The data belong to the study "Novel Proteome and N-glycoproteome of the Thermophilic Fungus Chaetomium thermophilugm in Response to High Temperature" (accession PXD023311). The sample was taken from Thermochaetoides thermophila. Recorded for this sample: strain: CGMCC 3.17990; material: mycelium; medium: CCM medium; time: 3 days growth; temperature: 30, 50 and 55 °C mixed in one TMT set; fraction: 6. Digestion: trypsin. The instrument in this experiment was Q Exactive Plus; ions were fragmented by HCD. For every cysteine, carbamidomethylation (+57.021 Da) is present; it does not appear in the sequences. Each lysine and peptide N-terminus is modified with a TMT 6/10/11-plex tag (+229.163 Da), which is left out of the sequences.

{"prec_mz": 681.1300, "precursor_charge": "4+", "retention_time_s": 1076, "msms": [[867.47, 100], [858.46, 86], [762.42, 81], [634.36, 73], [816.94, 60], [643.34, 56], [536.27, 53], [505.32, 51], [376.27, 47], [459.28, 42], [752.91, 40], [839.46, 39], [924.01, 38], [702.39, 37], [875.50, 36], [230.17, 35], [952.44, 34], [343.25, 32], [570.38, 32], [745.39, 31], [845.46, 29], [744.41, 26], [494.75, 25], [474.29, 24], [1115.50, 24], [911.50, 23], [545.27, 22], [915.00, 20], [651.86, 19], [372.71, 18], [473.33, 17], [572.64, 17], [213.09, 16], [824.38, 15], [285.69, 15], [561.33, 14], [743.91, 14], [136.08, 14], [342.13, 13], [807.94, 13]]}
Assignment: MQAKPNSSTTQTLIQEEK (99%)
Modified residues: only the fixed ones; Elemental formula: C108[13C]12H204N27[15N]3O38S; Matched intensity: 56%; Bonds covered: 11 of 17; Protein: Sm protein B (CTHT_0072980, G0SHQ3); Precursor neutral mass: 2720.491 Da; Order taken from the database: M1-K4, P5-S8
What each peak is: 230.17 (whole tag) | 372.71 (y4-H2O^2) | 376.27 (y1) | 459.28 (b4^2) | 505.32 (y2) | 634.36 (y3) | 651.86 (b8^2) | 702.39 (b9^2) | 743.91 (b10-H2O^2) | 744.41 (y4-H2O) | 745.39 (y4-NH3) | 752.91 (b10^2) | 762.42 (y4) | 807.94 (b11-H2O^2) | 816.94 (b11^2) | 867.47 (b12^2) | 875.50 (y5) | 915.00 (b13-H2O^2) | 924.01 (b13^2)